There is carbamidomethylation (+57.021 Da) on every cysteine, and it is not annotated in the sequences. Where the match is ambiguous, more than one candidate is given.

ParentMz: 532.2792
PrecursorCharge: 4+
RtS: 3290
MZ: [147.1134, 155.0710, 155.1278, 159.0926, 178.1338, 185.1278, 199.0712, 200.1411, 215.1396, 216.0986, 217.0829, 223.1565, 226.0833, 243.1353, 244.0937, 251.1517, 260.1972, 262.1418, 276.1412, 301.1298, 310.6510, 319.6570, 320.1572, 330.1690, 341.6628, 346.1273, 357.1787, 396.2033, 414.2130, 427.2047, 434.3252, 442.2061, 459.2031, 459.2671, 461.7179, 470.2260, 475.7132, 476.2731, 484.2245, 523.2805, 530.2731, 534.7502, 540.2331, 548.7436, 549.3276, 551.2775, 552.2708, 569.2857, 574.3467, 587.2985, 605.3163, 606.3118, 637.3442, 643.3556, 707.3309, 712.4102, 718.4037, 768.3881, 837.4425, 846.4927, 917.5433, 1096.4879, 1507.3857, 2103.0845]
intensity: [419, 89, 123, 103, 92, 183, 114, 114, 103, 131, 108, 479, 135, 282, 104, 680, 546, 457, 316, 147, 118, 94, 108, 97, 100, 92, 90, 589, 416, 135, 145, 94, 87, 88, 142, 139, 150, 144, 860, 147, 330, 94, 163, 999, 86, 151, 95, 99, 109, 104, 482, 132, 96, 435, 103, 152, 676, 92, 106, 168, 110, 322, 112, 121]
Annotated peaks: y1 at 147.11; int. LA at 185.13; int. ES-H2O at 199.07; int. AK at 200.14; int. EL-CO at 215.14; int. SQ at 216.10; int. ES at 217.08; a2 at 223.16; int. NE-H2O at 226.08; int. EL at 243.14; int. NE at 244.09; b2 at 251.15; y2 at 260.20; b4++ at 276.14; int. YH at 301.13; b5-H2O++ at 310.65; b5++ at 319.66; int. LES at 330.17; int. ESE at 346.13; int. NEL at 357.18; b3-H2O at 396.20; b3 at 414.21; b7++ at 427.20; y8++ at 459.27; b8-NH3++ at 475.71; y4 at 476.27; b8++ at 484.22; a4 at 523.28; b9-NH3++ at 540.23; b9++ at 548.74; b4 at 551.28; y5-H2O at 587.30; y5 at 605.32; y11++ at 637.34; b6-H2O at 707.33; y6 at 718.40; y7 at 846.49; y8 at 917.54; b9 at 1096.49
Candidates: {"HLYHSSQNELAKLESELK": "very strong, 99%"}
Modified residues: none
Elemental formula: C93H148N26O31
Monoisotopic mass: 2125.0804 Da
Precursor mass error: +3.4 ppm
Backbone bonds with an ion: 14 of 17
From protein: Golgin subfamily B member 1 (GOLGB1, Q14789)
Position in protein: 2298-2315

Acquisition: The sample originates from Homo sapiens. Recorded for this sample: material: cultured colon cancer cells; method: Q Exactive LC-MS/MS. The digest was prepared with trypsin. Fragmentation method: HCD.